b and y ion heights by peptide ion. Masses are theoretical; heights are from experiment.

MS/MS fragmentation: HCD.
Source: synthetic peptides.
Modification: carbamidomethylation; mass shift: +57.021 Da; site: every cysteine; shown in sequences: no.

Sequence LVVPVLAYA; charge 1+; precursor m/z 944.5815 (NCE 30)
- 213.160;630 <b2>
- 253.118;330 <y2>
- 312.228;290 <b3>
- 409.281;580 <b4>
- 437.239;110 <y4>
- 508.349;290 <b5>
- 621.433;190 <b6>
- 633.361;1000 <y6>
- 692.471;220 <b7>
- 732.429;160 <y7>

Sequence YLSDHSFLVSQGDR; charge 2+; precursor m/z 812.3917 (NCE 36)
- 175.119;620 <y1>
- 277.155;210 <b2>
- 347.167;110 <y3>
- 475.226;60 <y4>
- 562.258;470 <y5>
- 573.289;60 <y10^2>
- 616.273;120 <b5>
- 661.326;390 <y6>
- 674.318;50 <y12^2>
- 703.305;110 <b6>
- 774.410;420 <y7>
- 850.373;50 <b7>
- 921.479;640 <y8>
- 1008.511;1000 <y9>
- 1145.570;260 <y10>
- 1260.597;50 <y11>
- 1347.629;190 <y12>

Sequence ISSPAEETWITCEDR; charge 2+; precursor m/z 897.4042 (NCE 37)
- 175.119;550 <y1>
- 201.123;70 <b2>
- 290.146;210 <y2>
- 419.188;110 <y3>
- 579.219;310 <y4>
- 680.267;990 <y5>
- 753.830;70 <y12^2>
- 793.351;810 <y6>
- 797.346;10 <y13^2>
- 979.430;970 <y7>
- 1080.478;1000 <y8>
- 1209.521;760 <y9>
- 1338.563;590 <y10>
- 1409.600;390 <y11>
- 1506.653;300 <y12>
- 1593.685;60 <y13>
- 1680.717;20 <y14>

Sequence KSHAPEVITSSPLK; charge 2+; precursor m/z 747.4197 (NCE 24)
- 147.113;50 <y1>
- 216.134;40 <b2>
- 353.193;190 <b3>
- 357.250;250 <y3>
- 424.230;820 <b4>
- 444.282;60 <y4>
- 531.314;40 <y5>
- 569.299;20 <b11^2>
- 571.327;20 <y11^2>
- 617.825;60 <b12^2>
- 632.361;90 <y6>
- 639.856;1000 <y12^2>
- 650.326;30 <b6>
- 674.367;160 <b13^2>
- 683.372;970 <y13^2>
- 745.445;60 <y7>
- 749.394;50 <b7>
- 844.514;40 <y8>
- 862.478;50 <b8>
- 963.526;20 <b9>
- 1050.558;20 <b10>
- 1070.609;910 <y10>
- 1137.590;80 <b11>
- 1141.646;230 <y11>
- 1278.705;30 <y12>
- 1347.727;30 <b13>
- 1365.737;30 <y13>

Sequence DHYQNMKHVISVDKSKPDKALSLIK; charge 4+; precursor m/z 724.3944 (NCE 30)
- 147.113;500 <y1>
- 253.093;1000 <b2>
- 260.197;150 <y2>
- 416.156;210 <b3>
- 460.313;60 <y4>
- 492.808;250 <y9^2>
- 527.730;170 <b8^2>
- 577.264;370 <b9^2>
- 600.372;70 <y11^2>
- 633.806;160 <b10^2>
- 637.656;220 <b16^3>
- 644.434;50 <y6>
- 658.258;100 <b5>
- 660.061;190 <y18^3>
- 664.419;210 <y12^2>
- 708.349;80 <b18^3>
- 721.932;60 <y13^2>
- 726.856;80 <b12^2>
- 772.529;100 <y7>
- 789.298;120 <b6>
- 814.983;260 <y15^2>
- 827.140;110 <y22^3>
- 871.525;510 <y16^2>
- 879.127;90 <b23^3>
- 881.495;360 <y23^3>
- 917.393;120 <b7>
- 921.059;270 <y17^2>
- 955.981;70 <b16^2>
- 984.609;430 <y9>
- 989.588;130 <y18^2>